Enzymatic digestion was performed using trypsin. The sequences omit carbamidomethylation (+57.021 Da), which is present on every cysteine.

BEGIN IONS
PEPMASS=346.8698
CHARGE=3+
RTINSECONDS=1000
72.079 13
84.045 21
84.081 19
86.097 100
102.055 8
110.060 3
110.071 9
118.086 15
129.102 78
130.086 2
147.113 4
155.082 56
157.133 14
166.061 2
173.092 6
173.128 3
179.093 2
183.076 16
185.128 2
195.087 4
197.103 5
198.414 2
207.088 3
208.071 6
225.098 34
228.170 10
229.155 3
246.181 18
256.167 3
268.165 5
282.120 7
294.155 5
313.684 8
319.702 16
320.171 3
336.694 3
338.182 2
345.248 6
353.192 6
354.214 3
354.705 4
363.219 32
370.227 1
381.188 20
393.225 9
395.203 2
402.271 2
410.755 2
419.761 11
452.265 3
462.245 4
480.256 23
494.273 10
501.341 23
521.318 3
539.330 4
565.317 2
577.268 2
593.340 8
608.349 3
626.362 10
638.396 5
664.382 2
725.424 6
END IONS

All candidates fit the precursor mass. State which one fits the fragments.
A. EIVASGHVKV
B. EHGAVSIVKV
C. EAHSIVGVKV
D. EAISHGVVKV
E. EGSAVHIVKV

Answer D: EAISHGVVKV. Match counts for b and y ions: 7 for A, 4 for B, 7 for C, 10 for D and 4 for E.

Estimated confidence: confident
Annotation:
m/z 72.079: Imm-V
m/z 84.045: Imm-E-18
m/z 84.081: Imm-K-17
m/z 86.097: Imm-L/I
m/z 102.055: a1
m/z 110.071: Imm-H
m/z 118.086: y1
m/z 157.133: AI-28 internal
m/z 173.092: a2
m/z 173.128: y3^2
m/z 183.076: b2-18
m/z 185.128: AI internal
m/z 195.087: HG internal
m/z 197.103: SH-28 internal
m/z 207.088: SH-18 internal
m/z 225.098: SH internal
m/z 228.170: y2-18
m/z 229.155: y2-17
m/z 246.181: y2
m/z 256.167: GVV internal
m/z 282.120: SHG internal
m/z 294.155: HGV internal
m/z 319.702: y6^2
m/z 320.171: ISH-18 internal
m/z 338.182: ISH internal
m/z 345.248: y3
m/z 354.214: y7-18^2
m/z 354.705: y7-17^2
m/z 363.219: y7^2
m/z 381.188: SHGV internal
m/z 393.225: HGVV internal
m/z 395.203: ISHG internal
m/z 410.755: y8-18^2
m/z 419.761: y8^2
m/z 501.341: y5
m/z 577.268: b6-18
m/z 638.396: y6
m/z 725.424: y7